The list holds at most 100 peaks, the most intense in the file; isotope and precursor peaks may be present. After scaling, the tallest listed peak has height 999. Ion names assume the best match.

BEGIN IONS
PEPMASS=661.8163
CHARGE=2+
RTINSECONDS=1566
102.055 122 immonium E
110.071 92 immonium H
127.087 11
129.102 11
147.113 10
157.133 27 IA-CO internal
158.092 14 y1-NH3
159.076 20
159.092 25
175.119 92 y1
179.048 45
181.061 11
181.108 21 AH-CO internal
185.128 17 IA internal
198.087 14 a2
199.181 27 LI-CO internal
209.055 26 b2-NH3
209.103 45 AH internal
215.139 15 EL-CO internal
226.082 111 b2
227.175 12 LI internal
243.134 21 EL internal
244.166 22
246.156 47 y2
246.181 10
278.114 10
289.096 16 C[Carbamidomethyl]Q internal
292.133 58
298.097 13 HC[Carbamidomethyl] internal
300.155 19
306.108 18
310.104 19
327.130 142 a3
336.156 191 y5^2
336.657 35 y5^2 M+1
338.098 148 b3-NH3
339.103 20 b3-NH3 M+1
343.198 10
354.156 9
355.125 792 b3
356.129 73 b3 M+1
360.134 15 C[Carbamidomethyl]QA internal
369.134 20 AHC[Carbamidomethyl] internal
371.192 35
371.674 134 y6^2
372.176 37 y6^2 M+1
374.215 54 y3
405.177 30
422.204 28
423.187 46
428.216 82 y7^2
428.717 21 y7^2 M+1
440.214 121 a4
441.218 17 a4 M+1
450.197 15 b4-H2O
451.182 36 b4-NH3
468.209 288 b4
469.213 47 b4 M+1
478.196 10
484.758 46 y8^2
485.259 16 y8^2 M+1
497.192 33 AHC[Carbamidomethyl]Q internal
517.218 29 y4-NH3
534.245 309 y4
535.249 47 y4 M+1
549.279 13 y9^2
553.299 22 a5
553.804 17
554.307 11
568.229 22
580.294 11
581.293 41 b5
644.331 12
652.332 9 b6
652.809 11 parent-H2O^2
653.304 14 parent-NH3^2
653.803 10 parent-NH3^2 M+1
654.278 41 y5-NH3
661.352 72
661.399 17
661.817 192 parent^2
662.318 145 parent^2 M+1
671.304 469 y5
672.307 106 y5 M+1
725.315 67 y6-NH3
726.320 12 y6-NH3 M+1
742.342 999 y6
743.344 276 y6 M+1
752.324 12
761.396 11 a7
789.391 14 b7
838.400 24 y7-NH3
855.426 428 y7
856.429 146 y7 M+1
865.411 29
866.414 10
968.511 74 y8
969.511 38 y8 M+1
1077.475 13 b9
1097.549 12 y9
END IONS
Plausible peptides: {"[Gln->pyro-Glu]-QNELIAHC[Carbamidomethyl]QAR": "firm"}
Elemental formula: C54H87N19O18S
Calculated mass: 1321.6197 Da
Protein: Aldo-keto reductase family 1 member A1 (AKR1A1, P14550)
Residues: 193-203
Species: Homo sapiens
Order taken from the database: Q1-N2

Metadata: The biological source of the sample is Homo sapiens. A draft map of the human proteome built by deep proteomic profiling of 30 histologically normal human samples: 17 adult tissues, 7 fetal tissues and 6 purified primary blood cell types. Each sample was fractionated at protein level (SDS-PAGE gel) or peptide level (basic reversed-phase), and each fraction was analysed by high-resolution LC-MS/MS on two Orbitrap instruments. Experimental condition: clinical group: histologically normal; time: adult; material: liver; extract: basic reversed-phase peptide fractionation; method: basic reversed-phase fractionation, LTQ Orbitrap Velos; fraction: 25. Dissociation method: HCD.